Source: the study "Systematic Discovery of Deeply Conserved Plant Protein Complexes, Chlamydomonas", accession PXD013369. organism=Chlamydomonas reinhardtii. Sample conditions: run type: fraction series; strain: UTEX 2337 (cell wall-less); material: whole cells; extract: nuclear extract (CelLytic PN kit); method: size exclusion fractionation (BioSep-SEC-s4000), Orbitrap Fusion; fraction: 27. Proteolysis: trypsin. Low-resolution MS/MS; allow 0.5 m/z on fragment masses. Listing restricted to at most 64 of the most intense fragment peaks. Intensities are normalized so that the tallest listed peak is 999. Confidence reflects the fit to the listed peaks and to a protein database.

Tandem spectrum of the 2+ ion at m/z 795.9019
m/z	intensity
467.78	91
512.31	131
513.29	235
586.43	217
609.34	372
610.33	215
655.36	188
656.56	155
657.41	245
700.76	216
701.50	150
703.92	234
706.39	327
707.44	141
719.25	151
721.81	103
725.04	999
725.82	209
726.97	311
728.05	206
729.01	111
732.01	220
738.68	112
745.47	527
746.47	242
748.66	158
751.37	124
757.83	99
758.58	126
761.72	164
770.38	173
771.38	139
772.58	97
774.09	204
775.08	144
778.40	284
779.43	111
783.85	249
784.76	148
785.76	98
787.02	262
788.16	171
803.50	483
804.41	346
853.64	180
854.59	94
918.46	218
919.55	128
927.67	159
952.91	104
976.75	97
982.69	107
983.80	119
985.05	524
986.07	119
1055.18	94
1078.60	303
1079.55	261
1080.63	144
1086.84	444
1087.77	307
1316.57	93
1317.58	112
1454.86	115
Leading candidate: LAQSLC(cam)DPPPPGPGGK - 0.90
PTMs: carbamidomethylation on C6
Chemical formula: C69H111N19O22S
Intensity explained: 24%
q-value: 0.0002
Taxon: Chlamydomonas reinhardtii
Residues the ladder does not order: L1-A2, Q3-L5, P11-K16
Fragment ions:
467.78	91	?
512.31	131	y6
513.29	235	b5
586.43	217	?
609.34	372	y7
610.33	215	?
655.36	188	b6-H2O
656.56	155	?
657.41	245	?
700.76	216	?
701.50	150	?
703.92	234	y14++
706.39	327	y8
707.44	141	y8 isotope
719.25	151	?
721.81	103	?
725.04	999	?
725.82	209	?
726.97	311	?
728.05	206	?
729.01	111	?
732.01	220	?
738.68	112	?
745.47	527	?
746.47	242	?
748.66	158	?
751.37	124	?
757.83	99	?
758.58	126	?
761.72	164	?
770.38	173	b7-H2O
771.38	139	?
772.58	97	?
774.09	204	?
775.08	144	?
778.40	284	?
779.43	111	?
783.85	249	?
784.76	148	?
785.76	98	?
787.02	262	precursor-H2O++
788.16	171	?
803.50	483	y9
804.41	346	?
853.64	180	?
854.59	94	?
918.46	218	y10
919.55	128	y10 isotope
927.67	159	?
952.91	104	?
976.75	97	?
982.69	107	?
983.80	119	?
985.05	524	?
986.07	119	?
1055.18	94	?
1078.60	303	y11
1079.55	261	?
1080.63	144	?
1086.84	444	?
1087.77	307	?
1316.57	93	?
1317.58	112	?
1454.86	115	?